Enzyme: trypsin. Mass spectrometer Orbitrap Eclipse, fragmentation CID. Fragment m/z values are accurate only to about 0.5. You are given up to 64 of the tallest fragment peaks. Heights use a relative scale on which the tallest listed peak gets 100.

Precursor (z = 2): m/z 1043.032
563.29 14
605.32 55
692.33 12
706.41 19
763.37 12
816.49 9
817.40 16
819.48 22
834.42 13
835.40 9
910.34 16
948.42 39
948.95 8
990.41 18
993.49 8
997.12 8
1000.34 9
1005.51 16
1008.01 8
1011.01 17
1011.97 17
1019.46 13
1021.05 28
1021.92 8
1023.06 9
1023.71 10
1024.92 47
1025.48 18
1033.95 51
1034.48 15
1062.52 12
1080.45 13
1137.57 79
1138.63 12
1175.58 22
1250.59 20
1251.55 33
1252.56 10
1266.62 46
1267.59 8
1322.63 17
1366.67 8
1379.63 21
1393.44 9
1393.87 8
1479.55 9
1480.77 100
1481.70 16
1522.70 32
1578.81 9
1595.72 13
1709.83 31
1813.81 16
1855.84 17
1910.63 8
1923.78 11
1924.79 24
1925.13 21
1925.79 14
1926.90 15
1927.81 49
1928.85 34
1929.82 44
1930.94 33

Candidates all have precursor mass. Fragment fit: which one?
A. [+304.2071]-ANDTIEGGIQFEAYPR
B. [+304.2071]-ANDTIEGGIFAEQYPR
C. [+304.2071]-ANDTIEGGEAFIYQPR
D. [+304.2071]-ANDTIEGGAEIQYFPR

B = [+304.2071]-ANDTIEGGIFAEQYPR.

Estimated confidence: 99%
Peak labels: 1480.77 (y13), 1137.57 (y10), 605.32 (b3), 1033.95 (prec-H2O^2), 1266.62 (y11), 948.42 (b6), 1522.70 (b12), 1709.83 (y15), 819.48 (b5), 1175.58 (b9), 1379.63 (y12), 706.41 (b4), 1322.63 (b10), 910.34 (y7), 1481.70 (y13 isotope), 1813.81 (b14), 1005.51 (b7), 563.29 (y4), 1595.72 (y14), 1080.45 (y9), 692.33 (y5), 763.37 (y6), 1138.63 (y10 isotope), 1062.52 (b8), 1578.81 (y14-NH3), 1267.59 (y11 isotope), 1393.87 (b11)